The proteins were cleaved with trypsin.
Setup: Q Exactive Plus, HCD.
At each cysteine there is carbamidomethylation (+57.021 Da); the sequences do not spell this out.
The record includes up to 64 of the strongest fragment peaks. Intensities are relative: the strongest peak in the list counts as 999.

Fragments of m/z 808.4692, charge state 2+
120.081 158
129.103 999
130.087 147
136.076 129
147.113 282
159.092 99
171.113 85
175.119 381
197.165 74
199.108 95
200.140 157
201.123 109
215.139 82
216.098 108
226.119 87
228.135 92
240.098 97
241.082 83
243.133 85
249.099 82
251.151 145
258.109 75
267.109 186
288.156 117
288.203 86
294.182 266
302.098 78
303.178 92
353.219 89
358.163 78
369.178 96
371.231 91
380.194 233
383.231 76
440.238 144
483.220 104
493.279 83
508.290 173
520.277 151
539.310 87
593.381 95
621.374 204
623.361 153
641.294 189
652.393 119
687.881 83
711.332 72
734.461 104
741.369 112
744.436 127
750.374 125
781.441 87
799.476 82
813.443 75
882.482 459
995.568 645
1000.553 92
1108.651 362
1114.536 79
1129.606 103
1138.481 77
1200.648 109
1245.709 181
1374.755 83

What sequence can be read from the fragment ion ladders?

Neutral mass 1614.924 Da (precursor m/z 808.4692, 2+).

y-ion series, C-terminus onward, starting at 19.018 (water plus a proton):
y1 175.119: +156.101 = R
y2 303.178: +128.059 = Q
y3 440.238: +137.060 = H
y4 539.310: +99.072 = V
y5 652.393: +113.083 = L/I
y6 781.441: +129.048 = E
y7 882.482: +101.041 = T
y8 995.568: +113.086 = L/I
y9 1108.651: +113.083 = L/I
y10 1245.709: +137.058 = H
y11 1374.755: +129.046 = E
Taking the last y ion from MH+ leaves 241.18 = tentatively K + L/I, order unknown

With a proton (1.007) as the starting point, the b ladder from the N-terminus reads:
b(n) 371.231: +370.224 = unidentified residues
b(n) 508.290: +137.059 = H
b(n) 621.374: +113.084 = L/I
b(n) 734.461: +113.087 = L/I

These steps get as far as [241.18 Da]EHLLTELVHQR, leaving the gaps open. L stands for leucine or isoleucine, which have the same mass.

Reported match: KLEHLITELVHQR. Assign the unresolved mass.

The gap of 241.18 is KL, calculated 241.179.
The peptide's calculated mass is 1614.921 Da.

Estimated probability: 99%
What each peak is: 175.119 y1, 303.178 y2, 353.219 b3-H2O, 371.231 b3, 380.194 internal-LEH, 440.238 y3, 493.279 internal-LEHL, 508.290 b4, 539.310 y4, 593.381 a5, 621.374 b5, 623.361 y10++, 652.393 y5, 687.881 y11++, 734.461 b6, 781.441 y6, 882.482 y7, 995.568 y8, 1108.651 y9, 1245.709 y10, 1374.755 y11